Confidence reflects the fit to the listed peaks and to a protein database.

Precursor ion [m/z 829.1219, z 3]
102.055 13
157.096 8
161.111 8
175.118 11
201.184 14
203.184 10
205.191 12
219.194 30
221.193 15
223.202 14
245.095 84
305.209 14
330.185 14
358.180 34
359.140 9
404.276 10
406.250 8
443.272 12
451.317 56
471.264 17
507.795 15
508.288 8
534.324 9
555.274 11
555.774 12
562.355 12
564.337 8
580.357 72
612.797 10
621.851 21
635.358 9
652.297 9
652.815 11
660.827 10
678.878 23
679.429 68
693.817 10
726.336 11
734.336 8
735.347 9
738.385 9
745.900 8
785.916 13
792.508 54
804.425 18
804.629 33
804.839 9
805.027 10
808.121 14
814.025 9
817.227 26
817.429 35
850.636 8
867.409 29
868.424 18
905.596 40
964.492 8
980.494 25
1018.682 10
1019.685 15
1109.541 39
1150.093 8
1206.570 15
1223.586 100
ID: [iTRAQ8plex]-TQTCELENPM[Oxidation]ILLVEK[iTRAQ8plex] 98%
Error: +0.4 ppm | Explained intensity: 56% | Backbone bonds with an ion: 13 of 15 | Protein match: Mitochondria-targeted chaperonin (CPN60_1, B7FQ72) | Taxon: Phaeodactylum tricornutum | Neutral mass: 2484.344 Da
Peak labels: 102.055 = imm(E), 245.095 = internal-PM[Oxidation], 305.209 = cleaved tag, 358.180 = internal-PM[Oxidation]I, 359.140 = internal-NPM[Oxidation], 451.317 = y1+, 471.264 = internal-PM[Oxidation]IL, 534.324 = b2+, 562.355 = y2-H2O+, 580.357 = y2+, 635.358 = b3+, 679.429 = y3+, 738.385 = b4+, 792.508 = y4+, 867.409 = b5+, 905.596 = y5+, 980.494 = b6+, 1018.682 = y6+, 1109.541 = b7+, 1206.570 = b8-NH3+, 1223.586 = b8+

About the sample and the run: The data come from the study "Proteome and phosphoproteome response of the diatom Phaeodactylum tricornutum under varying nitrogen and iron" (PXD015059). The specimen is from Phaeodactylum tricornutum. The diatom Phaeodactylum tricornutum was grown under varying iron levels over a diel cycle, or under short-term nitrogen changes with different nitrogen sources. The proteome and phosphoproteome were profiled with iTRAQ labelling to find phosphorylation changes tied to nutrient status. The sample: material: cells. Protease for the digest: trypsin. Instrument of acquisition: LTQ Orbitrap Velos.